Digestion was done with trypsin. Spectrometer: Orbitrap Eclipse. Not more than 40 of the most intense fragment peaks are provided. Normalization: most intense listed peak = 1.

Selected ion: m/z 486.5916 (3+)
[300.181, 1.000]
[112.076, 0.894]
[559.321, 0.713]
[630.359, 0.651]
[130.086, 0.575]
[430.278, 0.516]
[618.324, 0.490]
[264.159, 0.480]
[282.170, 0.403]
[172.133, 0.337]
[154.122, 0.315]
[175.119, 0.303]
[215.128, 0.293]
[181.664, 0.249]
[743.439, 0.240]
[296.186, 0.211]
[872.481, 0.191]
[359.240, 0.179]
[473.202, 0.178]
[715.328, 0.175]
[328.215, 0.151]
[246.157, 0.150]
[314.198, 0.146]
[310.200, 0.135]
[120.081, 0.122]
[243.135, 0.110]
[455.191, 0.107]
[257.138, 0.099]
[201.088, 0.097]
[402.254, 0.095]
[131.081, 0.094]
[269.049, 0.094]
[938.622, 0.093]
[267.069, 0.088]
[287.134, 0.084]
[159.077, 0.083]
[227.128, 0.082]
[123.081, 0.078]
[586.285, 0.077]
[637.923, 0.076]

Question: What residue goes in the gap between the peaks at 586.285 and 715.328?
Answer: The gap is 129.043, which matches glutamate (E), residue mass 129.043.

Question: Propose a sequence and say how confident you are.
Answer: SAQDAIELAEALAR - confident

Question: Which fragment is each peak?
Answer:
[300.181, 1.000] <none>
[112.076, 0.894] <none>
[559.321, 0.713] <y5>
[630.359, 0.651] <y6>
[130.086, 0.575] <none>
[430.278, 0.516] <y4>
[618.324, 0.490] <none>
[264.159, 0.480] <none>
[282.170, 0.403] <none>
[172.133, 0.337] <none>
[154.122, 0.315] <none>
[175.119, 0.303] <y1>
[215.128, 0.293] <none>
[181.664, 0.249] <none>
[743.439, 0.240] <y7>
[296.186, 0.211] <none>
[872.481, 0.191] <y8>
[359.240, 0.179] <y3>
[473.202, 0.178] <b5>
[715.328, 0.175] <b7>
[328.215, 0.151] <none>
[246.157, 0.150] <y2>
[314.198, 0.146] <none>
[310.200, 0.135] <none>
[120.081, 0.122] <none>
[243.135, 0.110] <none>
[455.191, 0.107] <b5-H2O>
[257.138, 0.099] <none>
[201.088, 0.097] <none>
[402.254, 0.095] <none>
[131.081, 0.094] <a2>
[269.049, 0.094] <none>
[938.622, 0.093] <none>
[267.069, 0.088] <none>
[287.134, 0.084] <b3>
[159.077, 0.083] <b2>
[227.128, 0.082] <none>
[123.081, 0.078] <none>
[586.285, 0.077] <b6>
[637.923, 0.076] <none>

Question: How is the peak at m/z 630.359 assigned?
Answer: m/z: 630.359 | Ion: y6 | Description: the last 6 residues (AEALAR), charge 1+

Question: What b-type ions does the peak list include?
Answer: b2, b3, b5, b6 and b7.